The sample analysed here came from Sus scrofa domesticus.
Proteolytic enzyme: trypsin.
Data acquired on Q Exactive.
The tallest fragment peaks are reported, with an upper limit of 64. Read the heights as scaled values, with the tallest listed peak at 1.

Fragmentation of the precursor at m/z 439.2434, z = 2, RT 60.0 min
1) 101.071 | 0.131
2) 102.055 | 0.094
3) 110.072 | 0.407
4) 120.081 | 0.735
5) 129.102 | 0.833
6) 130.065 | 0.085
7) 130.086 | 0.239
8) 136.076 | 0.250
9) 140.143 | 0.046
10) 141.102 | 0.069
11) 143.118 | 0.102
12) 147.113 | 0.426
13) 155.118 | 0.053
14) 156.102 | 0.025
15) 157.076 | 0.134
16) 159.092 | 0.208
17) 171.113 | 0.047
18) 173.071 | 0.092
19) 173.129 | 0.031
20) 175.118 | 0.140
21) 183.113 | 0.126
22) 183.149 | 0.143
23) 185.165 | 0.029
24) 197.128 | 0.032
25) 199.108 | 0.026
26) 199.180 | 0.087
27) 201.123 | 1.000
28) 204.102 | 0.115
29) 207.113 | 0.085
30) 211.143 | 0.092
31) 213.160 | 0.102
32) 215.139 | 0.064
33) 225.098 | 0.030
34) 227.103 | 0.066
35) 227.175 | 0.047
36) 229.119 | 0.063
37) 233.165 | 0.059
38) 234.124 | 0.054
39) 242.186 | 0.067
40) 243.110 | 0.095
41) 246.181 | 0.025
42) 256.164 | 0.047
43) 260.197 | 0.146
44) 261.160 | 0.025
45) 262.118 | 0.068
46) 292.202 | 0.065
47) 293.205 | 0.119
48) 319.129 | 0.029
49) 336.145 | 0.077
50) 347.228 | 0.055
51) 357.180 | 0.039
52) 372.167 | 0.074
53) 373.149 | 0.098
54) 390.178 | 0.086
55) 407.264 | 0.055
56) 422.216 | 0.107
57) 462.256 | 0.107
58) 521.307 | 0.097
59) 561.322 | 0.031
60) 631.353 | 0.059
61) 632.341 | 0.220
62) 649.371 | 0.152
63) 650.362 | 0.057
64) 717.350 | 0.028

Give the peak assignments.
Q immonium 101.071 | a1 102.055 | F immonium 120.081 | y1-H2O 129.102 | y1-NH3 130.086 | y1 147.113 | a2 201.123 | b2 229.119 | y2-H2O 242.186 | y2 260.197 | y4++ 261.160 | b3 357.180 | int. QNF 390.178 | y3 407.264 | y4 521.307 | y5-NH3 632.341 | y5 649.371

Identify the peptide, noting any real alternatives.
EVQNFLK
Confidence: 95%

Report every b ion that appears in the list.
b2 and b3.

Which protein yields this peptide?
Phosphoinositide phospholipase C (PLCD1, A0A8D0VYB7), residues 287 to 293 (not unique: other genes encoding it, 24).

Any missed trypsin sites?
None were missed.

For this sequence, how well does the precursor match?
Calculation gives m/z 439.2425, hence an error of +2.0 ppm.